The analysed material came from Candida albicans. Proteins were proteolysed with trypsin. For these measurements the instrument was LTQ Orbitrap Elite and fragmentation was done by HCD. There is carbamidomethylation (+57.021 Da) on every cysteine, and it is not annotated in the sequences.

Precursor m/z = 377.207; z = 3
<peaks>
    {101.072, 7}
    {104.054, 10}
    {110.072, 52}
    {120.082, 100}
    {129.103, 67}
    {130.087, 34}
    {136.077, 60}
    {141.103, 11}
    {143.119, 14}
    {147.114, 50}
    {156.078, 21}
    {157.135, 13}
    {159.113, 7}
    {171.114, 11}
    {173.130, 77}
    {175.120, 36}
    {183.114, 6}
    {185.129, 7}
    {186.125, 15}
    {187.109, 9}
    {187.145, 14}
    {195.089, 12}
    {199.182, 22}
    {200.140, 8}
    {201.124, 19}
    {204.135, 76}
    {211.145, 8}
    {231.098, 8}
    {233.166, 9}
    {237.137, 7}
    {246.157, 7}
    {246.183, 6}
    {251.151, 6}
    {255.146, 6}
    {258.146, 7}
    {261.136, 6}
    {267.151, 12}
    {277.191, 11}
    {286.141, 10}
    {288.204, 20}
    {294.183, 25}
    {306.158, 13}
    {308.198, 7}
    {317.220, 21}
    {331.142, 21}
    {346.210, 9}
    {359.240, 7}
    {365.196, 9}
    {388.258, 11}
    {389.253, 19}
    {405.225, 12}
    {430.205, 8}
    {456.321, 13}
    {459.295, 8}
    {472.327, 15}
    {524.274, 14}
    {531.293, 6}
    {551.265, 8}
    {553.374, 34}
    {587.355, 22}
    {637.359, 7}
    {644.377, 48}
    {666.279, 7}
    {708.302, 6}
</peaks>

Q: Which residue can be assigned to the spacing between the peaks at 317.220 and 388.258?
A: Between the peaks lies a gap of 71.038, matching alanine (A), for which the residue mass is 71.037.

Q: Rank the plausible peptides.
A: NIHVYDAIGK (0.99)

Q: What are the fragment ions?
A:
* 110.07 = immonium H
* 129.10 = y1-H2O
* 130.09 = y1-NH3
* 136.08 = immonium Y
* 147.11 = y1
* 159.11 = y3++
* 186.13 = y2-H2O
* 187.11 = y2-NH3
* 200.14 = a2
* 204.14 = y2
* 317.22 = y3
* 365.20 = b3
* 388.26 = y4